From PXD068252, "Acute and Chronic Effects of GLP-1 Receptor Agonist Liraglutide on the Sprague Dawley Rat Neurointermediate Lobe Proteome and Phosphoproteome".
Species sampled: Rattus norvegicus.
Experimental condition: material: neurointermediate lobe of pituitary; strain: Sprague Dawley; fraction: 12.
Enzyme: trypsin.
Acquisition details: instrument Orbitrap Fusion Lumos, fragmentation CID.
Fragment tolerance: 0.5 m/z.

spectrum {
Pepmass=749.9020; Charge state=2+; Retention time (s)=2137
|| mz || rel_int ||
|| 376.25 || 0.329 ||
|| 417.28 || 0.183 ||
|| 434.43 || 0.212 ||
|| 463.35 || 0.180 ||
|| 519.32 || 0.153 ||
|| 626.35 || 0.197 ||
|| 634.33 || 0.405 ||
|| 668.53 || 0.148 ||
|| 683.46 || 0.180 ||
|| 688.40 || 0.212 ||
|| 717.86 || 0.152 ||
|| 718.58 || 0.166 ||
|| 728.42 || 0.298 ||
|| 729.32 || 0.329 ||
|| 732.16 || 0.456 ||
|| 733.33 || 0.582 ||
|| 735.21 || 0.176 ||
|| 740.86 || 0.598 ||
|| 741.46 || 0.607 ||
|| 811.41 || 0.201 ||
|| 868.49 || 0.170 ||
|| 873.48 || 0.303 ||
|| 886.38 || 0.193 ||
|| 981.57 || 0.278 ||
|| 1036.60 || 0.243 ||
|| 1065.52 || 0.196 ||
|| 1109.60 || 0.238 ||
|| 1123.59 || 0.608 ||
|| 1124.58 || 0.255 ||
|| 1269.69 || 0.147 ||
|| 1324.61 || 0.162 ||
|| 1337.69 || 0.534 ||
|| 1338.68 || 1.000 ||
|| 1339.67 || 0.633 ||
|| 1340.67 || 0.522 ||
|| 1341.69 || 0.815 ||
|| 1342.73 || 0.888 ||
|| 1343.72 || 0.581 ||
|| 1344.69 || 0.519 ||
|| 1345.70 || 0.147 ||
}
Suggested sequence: (tmtpro)-ASYGQGLQQSR, 0.99
Calculated mass: 1497.7860 Da; Intensity explained: 29%; Bonds covered: 9 of 10; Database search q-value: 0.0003
Peak annotations:
mz,ion
688.40,y6
873.48,y8
1036.60,y9
1123.59,y10
376.25,b1
463.35,b2
626.35,b3
683.46,b4
811.41,b5
868.49,b6
981.57,b7
1109.60,b8
1324.61,b10
740.86,prec-H2O++
1124.58,y10 isotope